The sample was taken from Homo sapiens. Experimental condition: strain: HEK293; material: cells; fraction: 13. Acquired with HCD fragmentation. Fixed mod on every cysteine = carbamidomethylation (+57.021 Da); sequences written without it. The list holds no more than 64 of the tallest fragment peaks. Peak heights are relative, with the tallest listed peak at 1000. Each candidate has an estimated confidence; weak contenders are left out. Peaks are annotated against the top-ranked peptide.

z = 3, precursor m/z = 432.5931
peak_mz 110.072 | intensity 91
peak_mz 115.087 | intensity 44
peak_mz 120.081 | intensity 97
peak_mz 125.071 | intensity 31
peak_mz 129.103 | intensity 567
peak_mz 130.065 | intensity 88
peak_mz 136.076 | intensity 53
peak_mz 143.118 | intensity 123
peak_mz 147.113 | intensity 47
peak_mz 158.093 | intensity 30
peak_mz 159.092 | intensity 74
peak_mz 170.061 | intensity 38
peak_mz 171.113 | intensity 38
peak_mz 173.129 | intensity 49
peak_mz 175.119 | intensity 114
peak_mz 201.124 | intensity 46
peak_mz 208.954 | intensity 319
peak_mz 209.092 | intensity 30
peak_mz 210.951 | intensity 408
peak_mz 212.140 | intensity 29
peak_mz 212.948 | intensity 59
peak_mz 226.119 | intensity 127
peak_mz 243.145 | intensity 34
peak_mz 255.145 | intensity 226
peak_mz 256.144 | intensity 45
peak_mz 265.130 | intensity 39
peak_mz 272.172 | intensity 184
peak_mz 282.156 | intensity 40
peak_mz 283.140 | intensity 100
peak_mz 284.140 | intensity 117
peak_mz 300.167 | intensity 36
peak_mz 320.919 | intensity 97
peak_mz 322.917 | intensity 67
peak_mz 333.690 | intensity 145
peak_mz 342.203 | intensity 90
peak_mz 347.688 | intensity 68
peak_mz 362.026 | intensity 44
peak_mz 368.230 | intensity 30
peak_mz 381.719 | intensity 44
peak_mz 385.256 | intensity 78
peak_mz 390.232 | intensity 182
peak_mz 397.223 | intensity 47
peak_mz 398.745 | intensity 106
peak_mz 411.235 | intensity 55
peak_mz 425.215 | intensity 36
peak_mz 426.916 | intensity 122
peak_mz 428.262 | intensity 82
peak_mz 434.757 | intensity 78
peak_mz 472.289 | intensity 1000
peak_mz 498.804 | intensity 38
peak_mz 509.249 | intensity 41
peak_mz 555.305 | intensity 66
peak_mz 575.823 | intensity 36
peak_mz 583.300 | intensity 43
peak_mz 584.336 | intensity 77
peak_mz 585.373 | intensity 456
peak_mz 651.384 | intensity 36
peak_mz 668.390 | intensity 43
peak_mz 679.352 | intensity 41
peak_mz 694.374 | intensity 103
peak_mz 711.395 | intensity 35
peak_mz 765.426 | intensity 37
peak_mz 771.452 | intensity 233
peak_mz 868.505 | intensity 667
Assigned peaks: [(175.119, "y1 +R"), (272.172, "y2 +P"), (385.256, "y3 +L"), (472.289, "y4 +S"), (585.373, "y5 +I"), (771.452, "y6 +W"), (868.505, "y7 +P"), (434.757, "y7++"), (498.804, "y8++ +K"), (584.336, "y10++ +GN"), (300.167, "b3 +KGN"), (428.262, "b4 +K"), (711.395, "b6 +PW"), (158.093, "y1-NH3"), (255.145, "y2-NH3"), (368.230, "y3-NH3"), (575.823, "y10-NH3++"), (282.156, "b3-H2O"), (283.140, "b3-NH3"), (411.235, "b4-NH3"), (694.374, "b6-NH3"), (347.688, "b6-NH3++"), (426.916, "prec-NH3+++"), (173.129, "internal IS-CO"), (201.124, "internal IS"), (243.145, "internal NK"), (256.144, "internal PW-CO"), (284.140, "internal PW"), (397.223, "internal PWI"), (159.092, "immonium W")]
Rank 1: KGNKPWISLPR [0.99]
Calculated mass: 1294.7510 Da
Share of listed intensity explained: 56%
Bonds covered: 9 of 10
Species: Homo sapiens
Observed mass: 1294.757 Da
Residues the ladder does not order: G2-N3